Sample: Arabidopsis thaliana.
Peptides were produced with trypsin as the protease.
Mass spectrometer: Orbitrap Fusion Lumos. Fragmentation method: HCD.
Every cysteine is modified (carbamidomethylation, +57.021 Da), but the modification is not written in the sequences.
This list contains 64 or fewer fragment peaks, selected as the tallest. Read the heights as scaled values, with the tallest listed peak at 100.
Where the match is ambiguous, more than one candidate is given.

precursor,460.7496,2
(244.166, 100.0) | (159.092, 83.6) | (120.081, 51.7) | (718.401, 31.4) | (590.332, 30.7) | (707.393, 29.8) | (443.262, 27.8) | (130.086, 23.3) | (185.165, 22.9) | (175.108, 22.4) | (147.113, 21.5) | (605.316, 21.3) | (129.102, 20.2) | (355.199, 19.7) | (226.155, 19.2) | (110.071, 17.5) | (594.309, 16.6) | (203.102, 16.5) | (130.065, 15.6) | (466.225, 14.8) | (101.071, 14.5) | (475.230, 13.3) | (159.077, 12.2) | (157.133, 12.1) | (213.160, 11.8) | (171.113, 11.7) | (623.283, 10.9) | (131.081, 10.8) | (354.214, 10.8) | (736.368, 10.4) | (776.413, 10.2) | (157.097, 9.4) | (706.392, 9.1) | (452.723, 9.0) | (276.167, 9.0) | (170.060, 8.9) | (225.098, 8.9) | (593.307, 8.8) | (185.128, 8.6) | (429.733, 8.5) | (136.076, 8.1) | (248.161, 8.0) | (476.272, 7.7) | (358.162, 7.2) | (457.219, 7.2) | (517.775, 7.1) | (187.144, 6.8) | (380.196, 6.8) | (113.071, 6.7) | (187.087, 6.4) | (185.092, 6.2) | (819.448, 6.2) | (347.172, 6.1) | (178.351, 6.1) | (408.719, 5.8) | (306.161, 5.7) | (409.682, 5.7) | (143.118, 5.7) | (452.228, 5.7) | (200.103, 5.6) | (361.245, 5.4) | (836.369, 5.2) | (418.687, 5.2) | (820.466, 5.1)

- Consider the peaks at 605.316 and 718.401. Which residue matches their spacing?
  Observed 113.085, residue mass 113.084, matched to leucine or isoleucine (L/I).

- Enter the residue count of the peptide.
  It has 8 residues.

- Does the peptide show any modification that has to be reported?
  Modifications to report: none.

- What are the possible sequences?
  1. TTIEDLTK - 99%

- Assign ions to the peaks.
  129.102 y1-H2O
130.086 y1-NH3
147.113 y1
175.108 a2
185.092 b2-H2O
203.102 b2
248.161 y2
361.245 y3
476.272 y4
605.316 y5
718.401 y6
819.448 y7